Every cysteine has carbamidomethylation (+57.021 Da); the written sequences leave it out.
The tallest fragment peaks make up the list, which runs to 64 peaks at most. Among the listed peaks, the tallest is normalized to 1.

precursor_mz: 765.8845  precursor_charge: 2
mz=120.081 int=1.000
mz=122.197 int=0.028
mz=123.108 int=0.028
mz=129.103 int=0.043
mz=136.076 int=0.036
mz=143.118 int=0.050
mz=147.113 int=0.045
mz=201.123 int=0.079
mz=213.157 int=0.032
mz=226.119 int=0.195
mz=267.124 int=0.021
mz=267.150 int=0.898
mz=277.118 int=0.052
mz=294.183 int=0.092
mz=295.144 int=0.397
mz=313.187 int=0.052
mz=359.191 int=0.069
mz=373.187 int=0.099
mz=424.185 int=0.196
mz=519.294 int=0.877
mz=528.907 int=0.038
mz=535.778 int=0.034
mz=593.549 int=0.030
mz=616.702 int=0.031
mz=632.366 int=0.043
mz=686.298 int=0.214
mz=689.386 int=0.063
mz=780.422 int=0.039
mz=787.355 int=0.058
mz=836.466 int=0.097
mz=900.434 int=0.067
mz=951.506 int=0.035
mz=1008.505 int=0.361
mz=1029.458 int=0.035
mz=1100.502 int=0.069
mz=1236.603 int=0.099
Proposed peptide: FFEVGDFGLPQFK
How sure: 0.99
Elemental formula: C76H103N15O19
Intensity explained: 82%
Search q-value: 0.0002
Observed mass: 1529.754 Da
Fragment ions: imm. F 120.081, a2 267.150, y4 519.294, b2 295.144, y9 1008.505, b3 424.185, int PQ 226.119, int PQF 373.187, y11 1236.603, y7 836.466, y2 294.183, y6 689.386, int FE 277.118, y1 147.113, y1-H2O 129.103, y5 632.366, y8 951.506

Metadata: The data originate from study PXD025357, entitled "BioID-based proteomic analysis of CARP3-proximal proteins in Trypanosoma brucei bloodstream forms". The sample was prepared from Trypanosoma brucei. Sample details: material: cells; time: bloodstream form. Proteins were proteolysed with trypsin. The data come from Q Exactive. These are deconvoluted peaks, so an ion of higher charge, the precursor included, can appear at its 1+ m/z.